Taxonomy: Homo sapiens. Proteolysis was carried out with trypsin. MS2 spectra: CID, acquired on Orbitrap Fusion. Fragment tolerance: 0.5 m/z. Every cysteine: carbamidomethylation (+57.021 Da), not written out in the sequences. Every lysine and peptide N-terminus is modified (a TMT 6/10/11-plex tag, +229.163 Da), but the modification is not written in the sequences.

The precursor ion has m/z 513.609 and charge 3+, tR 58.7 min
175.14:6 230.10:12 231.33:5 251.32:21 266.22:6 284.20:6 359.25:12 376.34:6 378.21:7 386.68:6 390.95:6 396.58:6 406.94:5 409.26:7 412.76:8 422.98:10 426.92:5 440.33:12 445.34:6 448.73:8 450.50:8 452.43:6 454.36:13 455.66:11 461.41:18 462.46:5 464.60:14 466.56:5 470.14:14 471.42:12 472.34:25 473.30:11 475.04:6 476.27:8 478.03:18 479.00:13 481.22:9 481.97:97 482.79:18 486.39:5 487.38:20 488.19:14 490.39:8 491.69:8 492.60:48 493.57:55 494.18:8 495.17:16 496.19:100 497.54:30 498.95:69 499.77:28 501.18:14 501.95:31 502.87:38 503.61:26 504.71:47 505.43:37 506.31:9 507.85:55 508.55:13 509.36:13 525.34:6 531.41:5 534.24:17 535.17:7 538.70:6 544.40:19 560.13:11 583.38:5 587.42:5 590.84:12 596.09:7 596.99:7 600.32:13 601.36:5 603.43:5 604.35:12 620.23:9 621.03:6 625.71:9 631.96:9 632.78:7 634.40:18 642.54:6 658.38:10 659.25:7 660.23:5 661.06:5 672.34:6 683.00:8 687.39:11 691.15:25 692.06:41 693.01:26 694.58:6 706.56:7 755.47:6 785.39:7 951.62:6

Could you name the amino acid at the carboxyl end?
R, arginine.

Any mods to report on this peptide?
No, nothing to report.

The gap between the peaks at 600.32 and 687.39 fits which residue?
Taking the difference yields 87.07, in agreement with serine (S), residue mass 87.03.

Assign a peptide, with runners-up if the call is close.
RDSTYSQLSPR
Match probability: 99%

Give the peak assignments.
- y1, 175.14
- b2^2, 251.32
- y3, 359.25
- b5^2, 426.92
- y4-H2O, 454.36
- b6-H2O^2, 461.41
- b6^2, 470.14
- y4, 472.34
- y8^2, 476.27
- b2, 501.18
- parent-H2O^3, 507.85
- b7^2, 534.24
- b8^2, 590.84
- y5, 600.32
- y5 13C, 601.36
- b9^2, 634.40
- b4-NH3, 672.34
- b10^2, 683.00
- y6, 687.39
- y8, 951.62